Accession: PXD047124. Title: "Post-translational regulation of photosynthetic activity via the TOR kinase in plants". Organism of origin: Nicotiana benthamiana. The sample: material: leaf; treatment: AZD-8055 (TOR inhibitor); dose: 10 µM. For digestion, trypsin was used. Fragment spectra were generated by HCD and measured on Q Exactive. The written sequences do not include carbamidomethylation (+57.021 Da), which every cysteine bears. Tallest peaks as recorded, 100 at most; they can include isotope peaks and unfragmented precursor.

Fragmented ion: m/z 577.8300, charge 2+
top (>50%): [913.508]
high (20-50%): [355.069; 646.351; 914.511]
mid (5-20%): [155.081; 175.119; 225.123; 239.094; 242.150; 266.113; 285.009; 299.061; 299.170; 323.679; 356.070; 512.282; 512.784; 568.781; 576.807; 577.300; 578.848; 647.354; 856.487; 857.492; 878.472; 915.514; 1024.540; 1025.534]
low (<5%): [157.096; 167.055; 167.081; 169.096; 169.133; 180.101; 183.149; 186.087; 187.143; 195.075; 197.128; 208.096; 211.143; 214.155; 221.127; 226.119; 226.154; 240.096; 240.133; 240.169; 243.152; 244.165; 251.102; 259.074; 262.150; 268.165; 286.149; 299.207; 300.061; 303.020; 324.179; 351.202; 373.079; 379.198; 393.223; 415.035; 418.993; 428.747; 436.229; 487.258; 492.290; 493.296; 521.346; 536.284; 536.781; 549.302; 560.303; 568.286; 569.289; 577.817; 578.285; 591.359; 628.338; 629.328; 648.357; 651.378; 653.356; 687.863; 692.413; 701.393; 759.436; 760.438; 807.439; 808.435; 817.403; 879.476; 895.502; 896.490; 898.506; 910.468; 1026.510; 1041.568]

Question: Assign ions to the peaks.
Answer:
- y1, 175.12
- y2, 262.15
- y5, 549.30
- y6, 646.35
- y6++, 323.68
- y7, 759.44
- y8, 856.49
- y8++, 428.75
- y9, 913.51
- y10, 1041.57
- b2, 242.15
- b3, 299.17
- y6-H2O, 628.34
- y6-NH3, 629.33
- y9-H2O, 895.50
- y9-NH3, 896.49
- y10-NH3, 1024.54
- y10-H2O++, 512.28
- b2-NH3, 225.12
- b4-NH3, 379.20
- a2, 214.16
- int. GP, 155.08
- int. PL-CO, 183.15
- int. QG, 186.09
- int. PL, 211.14
- int. GPL, 268.17
- b2 isotope, 243.15
- y6++ isotope, 324.18
- y10-H2O++ isotope, 512.78
- y6 isotope, 647.35
- y6 2nd isotope, 648.36
- y7 isotope, 760.44
- y8 isotope, 857.49
- y9 isotope, 914.51
- y9 2nd isotope, 915.51

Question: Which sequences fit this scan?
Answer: IQGPLPSTVSR - 0.99
Probable co-eluting peptide: QM[Oxidation]ADTVVFAR, 2+, precursor 577.29. Ions: y3 393.22, y4 492.29, y5 591.36, y6 692.41, y7 807.44, y8 878.47